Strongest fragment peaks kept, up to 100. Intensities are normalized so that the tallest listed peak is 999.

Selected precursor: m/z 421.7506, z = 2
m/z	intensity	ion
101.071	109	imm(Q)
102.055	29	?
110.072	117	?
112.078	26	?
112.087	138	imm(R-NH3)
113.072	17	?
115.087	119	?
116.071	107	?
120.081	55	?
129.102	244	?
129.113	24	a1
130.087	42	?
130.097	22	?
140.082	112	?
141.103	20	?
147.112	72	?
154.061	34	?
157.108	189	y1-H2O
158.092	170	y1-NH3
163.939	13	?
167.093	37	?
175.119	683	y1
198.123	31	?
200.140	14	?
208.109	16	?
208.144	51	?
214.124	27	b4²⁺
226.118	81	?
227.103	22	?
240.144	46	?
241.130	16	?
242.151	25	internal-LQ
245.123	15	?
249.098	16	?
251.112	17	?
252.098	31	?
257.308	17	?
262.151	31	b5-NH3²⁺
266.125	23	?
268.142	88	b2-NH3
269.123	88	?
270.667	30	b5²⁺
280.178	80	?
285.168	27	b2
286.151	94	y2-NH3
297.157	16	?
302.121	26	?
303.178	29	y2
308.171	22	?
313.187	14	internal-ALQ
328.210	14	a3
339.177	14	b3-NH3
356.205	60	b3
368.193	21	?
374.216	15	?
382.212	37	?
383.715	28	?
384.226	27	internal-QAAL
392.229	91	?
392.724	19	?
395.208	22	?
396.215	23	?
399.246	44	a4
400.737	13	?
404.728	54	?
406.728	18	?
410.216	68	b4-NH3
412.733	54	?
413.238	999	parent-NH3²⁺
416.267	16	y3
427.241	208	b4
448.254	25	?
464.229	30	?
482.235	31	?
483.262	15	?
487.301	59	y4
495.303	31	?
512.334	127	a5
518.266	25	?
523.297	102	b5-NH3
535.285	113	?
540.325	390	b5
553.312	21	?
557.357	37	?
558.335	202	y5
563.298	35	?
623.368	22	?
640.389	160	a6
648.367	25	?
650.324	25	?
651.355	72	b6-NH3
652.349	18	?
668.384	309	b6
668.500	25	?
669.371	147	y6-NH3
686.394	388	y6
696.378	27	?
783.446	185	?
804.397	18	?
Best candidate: RQAALQR
P(correct): 99%
PTMs: none
Formula: C34H63N15O10
Calculated mass: 841.4882 Da
Precursor error: -1.9 ppm
Explained intensity: 65%
Bonds covered: 6 of 6
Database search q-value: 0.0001
Residues whose order the peaks leave open: none

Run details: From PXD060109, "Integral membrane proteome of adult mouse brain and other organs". The origin of the sample is Mus musculus. The sample: genotype: wild type; material: skeletal muscle; extract: integral membrane fraction (carbonate-extracted); time: adult. Cleavage enzyme: trypsin.